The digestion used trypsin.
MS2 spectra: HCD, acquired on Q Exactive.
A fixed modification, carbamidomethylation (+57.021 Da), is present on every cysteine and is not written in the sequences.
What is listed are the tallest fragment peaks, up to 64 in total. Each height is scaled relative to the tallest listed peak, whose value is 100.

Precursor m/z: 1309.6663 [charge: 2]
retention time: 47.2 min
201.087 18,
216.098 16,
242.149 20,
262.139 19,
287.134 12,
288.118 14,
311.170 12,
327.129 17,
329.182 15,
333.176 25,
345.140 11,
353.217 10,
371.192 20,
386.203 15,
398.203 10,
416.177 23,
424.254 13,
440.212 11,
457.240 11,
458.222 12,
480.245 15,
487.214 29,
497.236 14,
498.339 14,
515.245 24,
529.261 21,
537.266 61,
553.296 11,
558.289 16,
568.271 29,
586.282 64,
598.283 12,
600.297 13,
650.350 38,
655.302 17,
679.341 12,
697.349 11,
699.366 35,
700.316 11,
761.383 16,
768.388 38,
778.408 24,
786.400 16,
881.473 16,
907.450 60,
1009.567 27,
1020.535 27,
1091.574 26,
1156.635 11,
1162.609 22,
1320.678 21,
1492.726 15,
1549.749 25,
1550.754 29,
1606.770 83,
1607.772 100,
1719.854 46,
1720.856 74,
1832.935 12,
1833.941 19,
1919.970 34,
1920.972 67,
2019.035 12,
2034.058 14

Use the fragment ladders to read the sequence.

Charge 2+ and m/z 1309.6663 put the neutral mass of the precursor at 2617.318 Da.

y series, read from the C-terminus, beginning at water plus a proton (19.018):
y2 262.139: +243.121 = possibly D + K, or R + S
y3 333.176: +71.037 = A
y4 480.245: +147.069 = F
y5 537.266: +57.021 = G
y6 650.350: +113.084 = L/I
y7 778.408: +128.058 = Q
y8 907.450: +129.042 = E
y9 1020.535: +113.085 = L/I
y10 1091.574: +71.039 = A
y11 1162.609: +71.035 = A
y13 1320.678: +158.069 = possibly A + S, or G + T
y15 1492.726: +172.048 = possibly D + G
y16 1549.749: +57.023 = G
y17 1606.770: +57.021 = G
y18 1719.854: +113.084 = L/I
y19 1832.935: +113.081 = L/I
y20 1919.970: +87.035 = S
How far from the last y ion to MH+? 698.36 = an unresolved gap

b ions read from the N-terminal end; the starting point is a proton (1.007):
b ion 242.149: +241.142 = possibly L/I + Q
b ion 371.192: +129.043 = E
b ion 458.222: +87.030 = S
b ion 515.245: +57.023 = G
b ion 586.282: +71.037 = A
b ion 699.366: +113.084 = L/I
b ion 786.400: +87.034 = S

So far the sequence reads <241.142>ESGALSLLGG<172.048><158.069>AALEQLGFA<243.121>, with masses in place of the unread parts. L stands for leucine or isoleucine, which have the same mass.

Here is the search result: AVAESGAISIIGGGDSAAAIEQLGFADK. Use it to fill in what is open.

241.142 = AVA (calculated 241.143)
172.048 = GD (calculated 172.048)
158.069 = SA (calculated 158.069)
243.121 = DK (calculated 243.122)
Its calculated mass is 2617.324 Da, and the precursor gives 2617.318.

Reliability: 99%
Fragment matches: 201.09 internal AE, 216.10 internal SGA, 242.15 b3, 262.14 y2, 288.12 internal AES, 329.18 internal SGAI, 333.18 y3, 345.14 internal AESG, 371.19 b4, 440.21 b5-H2O, 458.22 b5, 480.25 y4, 497.24 b6-H2O, 515.25 b6, 537.27 y5, 558.29 a7, 568.27 b7-H2O, 586.28 b7, 650.35 y6, 699.37 b8, 761.38 y7-NH3, 768.39 b9-H2O, 778.41 y7, 786.40 b9, 881.47 b10-H2O, 907.45 y8, 1020.54 y9, 1091.57 y10, 1162.61 y11, 1320.68 y13, 1492.73 y15, 1549.75 y16, 1550.75 y16 isotope, 1606.77 y17, 1607.77 y17 isotope, 1719.85 y18, 1720.86 y18 isotope, 1832.94 y19, 1833.94 y19 isotope, 1919.97 y20, 1920.97 y20 isotope